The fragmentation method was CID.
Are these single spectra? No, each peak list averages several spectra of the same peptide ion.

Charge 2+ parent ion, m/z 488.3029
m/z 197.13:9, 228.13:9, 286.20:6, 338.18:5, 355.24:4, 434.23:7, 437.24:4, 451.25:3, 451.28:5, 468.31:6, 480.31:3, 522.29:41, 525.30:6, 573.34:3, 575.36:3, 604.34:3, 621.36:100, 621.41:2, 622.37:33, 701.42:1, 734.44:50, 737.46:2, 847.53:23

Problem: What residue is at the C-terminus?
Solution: R, that is, arginine.

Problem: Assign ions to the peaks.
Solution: y2 +YR = 338.18 | y3 +L = 451.25 | y4 +A = 522.29 | y5 +V = 621.36 | y6 +I = 734.44 | y7 +L = 847.53 | y3-17 = 434.23 | y5-17 = 604.34 | y8-17^2+ = 451.28 | y5 13C = 622.37

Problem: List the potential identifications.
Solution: GALIVALYR [very strong]

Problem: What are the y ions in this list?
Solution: y2, y3, y4, y5, y6 and y7.

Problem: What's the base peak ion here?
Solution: What appears at m/z 621.36 is y5, namely the last 5 residues (VALYR), charge 1+.

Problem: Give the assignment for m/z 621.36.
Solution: m/z 621.36 represents y5, namely the last 5 residues (VALYR), charge 1+.